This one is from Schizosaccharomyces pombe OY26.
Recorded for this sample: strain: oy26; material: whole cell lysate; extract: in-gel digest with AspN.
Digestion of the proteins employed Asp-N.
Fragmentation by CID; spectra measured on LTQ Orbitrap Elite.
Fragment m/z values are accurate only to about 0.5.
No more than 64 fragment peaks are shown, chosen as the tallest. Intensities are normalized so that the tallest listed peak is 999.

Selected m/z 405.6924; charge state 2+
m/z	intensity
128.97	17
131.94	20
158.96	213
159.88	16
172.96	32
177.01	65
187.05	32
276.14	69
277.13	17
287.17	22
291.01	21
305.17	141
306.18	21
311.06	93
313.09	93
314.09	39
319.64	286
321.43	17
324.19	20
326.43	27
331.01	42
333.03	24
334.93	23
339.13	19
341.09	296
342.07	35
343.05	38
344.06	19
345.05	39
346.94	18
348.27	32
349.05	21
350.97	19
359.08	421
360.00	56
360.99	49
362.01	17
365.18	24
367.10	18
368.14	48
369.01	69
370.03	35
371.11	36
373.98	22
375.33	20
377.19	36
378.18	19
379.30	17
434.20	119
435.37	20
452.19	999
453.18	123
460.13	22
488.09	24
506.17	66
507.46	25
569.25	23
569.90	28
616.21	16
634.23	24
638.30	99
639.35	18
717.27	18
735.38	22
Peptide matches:
* DGWFKTG (confidence 99%)
Modified residues: none
Chemical formula: C38H51N9O11
Calculated mass: 809.3708 Da
Error: -0.7 ppm
Source protein: Long-chain-fatty-acid--CoA ligase 2 (lcf2, Q9P7D7)
Residues whose order the peaks leave open: D1-G2
Identified fragments: 158.96 -> immonium W; 172.96 -> b2; 177.01 -> y2; 287.17 -> y3-H2O; 305.17 -> y3; 319.64 -> y5^2; 331.01 -> a3; 341.09 -> b3-H2O; 359.08 -> b3; 360.00 -> b3 iso1; 434.20 -> y4-H2O; 435.37 -> y4-H2O iso1; 452.19 -> y4; 453.18 -> y4 iso1; 488.09 -> b4-H2O; 506.17 -> b4; 634.23 -> b5; 638.30 -> y5; 639.35 -> y5 iso1; 735.38 -> b6